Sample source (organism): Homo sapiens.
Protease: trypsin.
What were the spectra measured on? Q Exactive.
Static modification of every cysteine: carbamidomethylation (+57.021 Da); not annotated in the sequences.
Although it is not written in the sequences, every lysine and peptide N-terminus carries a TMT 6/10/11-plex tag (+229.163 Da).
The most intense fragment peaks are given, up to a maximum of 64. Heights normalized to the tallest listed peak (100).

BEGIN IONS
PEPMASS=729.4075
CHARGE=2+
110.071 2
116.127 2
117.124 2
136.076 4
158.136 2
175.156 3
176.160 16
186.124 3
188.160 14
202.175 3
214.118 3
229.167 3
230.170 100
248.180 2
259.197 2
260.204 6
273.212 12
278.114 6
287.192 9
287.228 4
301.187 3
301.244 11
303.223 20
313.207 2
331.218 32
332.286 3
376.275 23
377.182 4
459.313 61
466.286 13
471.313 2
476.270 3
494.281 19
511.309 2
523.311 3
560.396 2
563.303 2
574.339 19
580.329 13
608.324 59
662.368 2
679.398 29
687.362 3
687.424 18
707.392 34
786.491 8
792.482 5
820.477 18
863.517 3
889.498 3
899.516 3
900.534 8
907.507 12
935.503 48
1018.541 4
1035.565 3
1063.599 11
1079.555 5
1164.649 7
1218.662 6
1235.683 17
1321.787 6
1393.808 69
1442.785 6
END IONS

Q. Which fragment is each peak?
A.
- 376.275: y1
- 523.311: y2
- 331.218: b1
- 494.281: b2
- 608.324: b3
- 707.392: b4
- 820.477: b5
- 935.503: b6
- 459.313: y2-CH4SO
- 574.339: y3-CH4SO
- 687.424: y4-CH4SO
- 786.491: y5-CH4SO
- 900.534: y6-CH4SO
- 1063.599: y7-CH4SO
- 476.270: b2-H2O
- 1018.541: b7-CH4SO
- 303.223: a1
- 466.286: a2
- 580.329: a3
- 679.398: a4
- 792.482: a5
- 907.507: a6
- 377.182: internal-YNV
- 136.076: immonium Y
- 230.170: intact tag

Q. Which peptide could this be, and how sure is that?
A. TYNVLDM[+15.9949]K
Match probability: 0.99

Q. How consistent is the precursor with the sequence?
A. The calculated m/z comes out at 729.4073, for an error of +0.2 ppm.

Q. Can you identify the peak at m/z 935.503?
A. Peak at m/z 935.503, assigned b6: the first 6 residues (TYNVLD), charge 1+.

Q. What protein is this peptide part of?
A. Complement C4-A (C4A, P0C0L4), residues 1383 to 1390 (not unique: other genes encoding it, 1).